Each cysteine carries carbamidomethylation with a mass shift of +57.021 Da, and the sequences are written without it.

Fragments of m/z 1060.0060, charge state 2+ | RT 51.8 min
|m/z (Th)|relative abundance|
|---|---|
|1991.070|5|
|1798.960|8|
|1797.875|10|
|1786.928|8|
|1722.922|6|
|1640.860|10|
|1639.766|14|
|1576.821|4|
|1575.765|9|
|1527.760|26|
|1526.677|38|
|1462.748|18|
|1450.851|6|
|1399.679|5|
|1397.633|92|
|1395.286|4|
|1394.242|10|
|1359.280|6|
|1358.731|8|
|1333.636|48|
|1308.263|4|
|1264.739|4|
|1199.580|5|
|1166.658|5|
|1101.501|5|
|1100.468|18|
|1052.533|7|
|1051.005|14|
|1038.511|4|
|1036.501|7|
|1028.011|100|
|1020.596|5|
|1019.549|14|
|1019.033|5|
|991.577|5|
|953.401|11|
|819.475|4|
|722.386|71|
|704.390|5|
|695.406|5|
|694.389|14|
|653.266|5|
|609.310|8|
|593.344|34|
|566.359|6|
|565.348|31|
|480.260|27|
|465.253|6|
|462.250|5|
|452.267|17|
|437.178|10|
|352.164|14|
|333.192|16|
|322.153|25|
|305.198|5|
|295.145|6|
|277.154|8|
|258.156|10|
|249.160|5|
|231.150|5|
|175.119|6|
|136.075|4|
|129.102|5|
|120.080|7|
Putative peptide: KGFFIEPTVFSNVTDDM(ox)R
Assignment confidence: 99%
Modified residues: oxidation on M17
Chemical formula: C95H143N23O30S
Calculated monoisotopic mass: 2118.0092 Da
Mass error: -5.5 ppm
Share of listed intensity explained: 74%
Backbone bonds with an ion: 9 of 17
Protein: Retinal dehydrogenase 2 (ALDH1A2, O94788)
Protein positions: 395-412
Protein's organism: Homo sapiens
Neutral mass: 2117.997 Da
Stretches of unproven order: K1-F3, P7-V9, S11-D15
Peaks accounted for: 120.08 imm. F | 175.12 y1 | 258.16 y2-CH4SO | 295.15 internal FF | 305.20 a3 | 322.15 y2 | 333.19 b3 | 352.16 internal GFF | 437.18 y3 | 452.27 a4 | 462.25 b4-H2O | 465.25 internal GFFI | 480.26 b4 | 565.35 a5 | 593.34 b5 | 694.39 a6 | 722.39 b6 | 953.40 y8 | 1019.55 b9 | 1028.01 p-CH4SO²⁺ | 1051.01 p-H2O²⁺ | 1100.47 y9 | 1333.64 y12-CH4SO | 1397.63 y12 | 1526.68 y13 | 1575.77 y14-CH4SO | 1639.77 y14 | 1797.88 b16

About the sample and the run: The sample under study is from Homo sapiens. The proteins underwent trypsin digestion. Precursor fragmentation: HCD.